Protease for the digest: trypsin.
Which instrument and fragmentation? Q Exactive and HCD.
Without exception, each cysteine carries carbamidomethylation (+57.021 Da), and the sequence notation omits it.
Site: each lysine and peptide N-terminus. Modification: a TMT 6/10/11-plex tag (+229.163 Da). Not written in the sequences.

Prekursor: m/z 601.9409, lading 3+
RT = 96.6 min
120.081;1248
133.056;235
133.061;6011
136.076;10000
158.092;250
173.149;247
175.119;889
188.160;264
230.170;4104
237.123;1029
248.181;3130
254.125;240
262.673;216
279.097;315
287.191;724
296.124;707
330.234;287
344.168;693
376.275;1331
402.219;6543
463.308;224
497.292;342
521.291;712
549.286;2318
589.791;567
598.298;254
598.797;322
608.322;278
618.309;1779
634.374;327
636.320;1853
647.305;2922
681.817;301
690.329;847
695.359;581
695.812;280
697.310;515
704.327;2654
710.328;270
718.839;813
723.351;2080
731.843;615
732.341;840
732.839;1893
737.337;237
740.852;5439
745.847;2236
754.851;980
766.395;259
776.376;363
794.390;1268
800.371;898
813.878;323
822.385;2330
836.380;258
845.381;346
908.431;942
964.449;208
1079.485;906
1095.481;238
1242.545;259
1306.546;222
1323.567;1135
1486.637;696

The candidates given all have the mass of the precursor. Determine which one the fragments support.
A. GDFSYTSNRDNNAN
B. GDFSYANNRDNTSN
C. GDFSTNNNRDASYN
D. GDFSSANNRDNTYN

D

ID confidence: 99%
Marked peaks:
120.081: imm F
133.061: y1
136.076: imm Y
230.170: cleaved tag
279.097: y2-NH3
287.191: b1
296.124: y2
402.219: b2
521.291: a3
549.286: b3
589.791: b9(2+)
608.322: a4
618.309: b4-H2O
636.320: b4
647.305: b10(2+)
695.359: a5
695.812: b11-NH3(2+)
704.327: b11(2+)
723.351: b5
745.847: b12-H2O(2+)
754.851: b12(2+)
766.395: a6
776.376: b6-H2O
794.390: b6
836.380: b13(2+)
908.431: b7